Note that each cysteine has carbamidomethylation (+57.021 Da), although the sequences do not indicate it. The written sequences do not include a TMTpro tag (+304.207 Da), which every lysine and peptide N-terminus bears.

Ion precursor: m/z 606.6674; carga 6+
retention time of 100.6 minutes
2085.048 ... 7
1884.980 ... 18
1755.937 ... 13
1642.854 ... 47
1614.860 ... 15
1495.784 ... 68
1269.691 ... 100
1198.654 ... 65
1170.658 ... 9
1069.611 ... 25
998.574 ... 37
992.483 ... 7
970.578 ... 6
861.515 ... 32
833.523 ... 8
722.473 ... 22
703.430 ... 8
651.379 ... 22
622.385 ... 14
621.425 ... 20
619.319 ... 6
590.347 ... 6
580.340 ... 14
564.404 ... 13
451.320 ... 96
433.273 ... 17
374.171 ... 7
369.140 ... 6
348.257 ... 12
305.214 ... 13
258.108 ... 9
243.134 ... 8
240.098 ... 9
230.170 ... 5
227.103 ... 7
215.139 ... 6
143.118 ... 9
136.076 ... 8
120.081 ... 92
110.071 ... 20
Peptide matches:
  QFAPIHAEAPEFIEMSVEQEILVTGIK: secure
Theoretical neutral mass: 3633.9614 Da
Mass error: -0.2 ppm
Bond coverage: 16 of 26
Order taken from the database: P4-I5, P10-E11, M15-V23
Annotated peaks:
451.320  y1 +K
564.404  y2 +I
621.425  y3 +G
722.473  y4 +T
433.273  b1 +Q
580.340  b2 +F
651.379  b3 +A
861.515  b5 +PI
998.574  b6 +H
1069.611  b7 +A
1198.654  b8 +E
1269.691  b9 +A
1495.784  b11 +PE
1642.854  b12 +F
1755.937  b13 +I
1884.980  b14 +E
2085.048  b16-H2O
833.523  a5
970.578  a6
1170.658  a8
1614.860  a12
215.139  internal-IE-CO
227.103  internal-PE
240.098  internal-EQ-H2O
243.134  internal-IE
258.108  internal-EQ
374.171  internal-PEF
619.319  internal-PIHAEA
110.071  imm H
120.081  imm F
305.214  whole tag

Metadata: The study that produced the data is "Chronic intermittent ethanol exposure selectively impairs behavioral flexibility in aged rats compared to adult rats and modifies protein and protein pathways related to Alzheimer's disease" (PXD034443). The sample derives from Rattus norvegicus. The sample: material: hippocampus; time: aged (70 weeks old at start); tmt mix: ethanol gavage and water gavage rats; fraction: 24. The proteins underwent trypsin digestion. Instrument for these spectra: Q Exactive HF.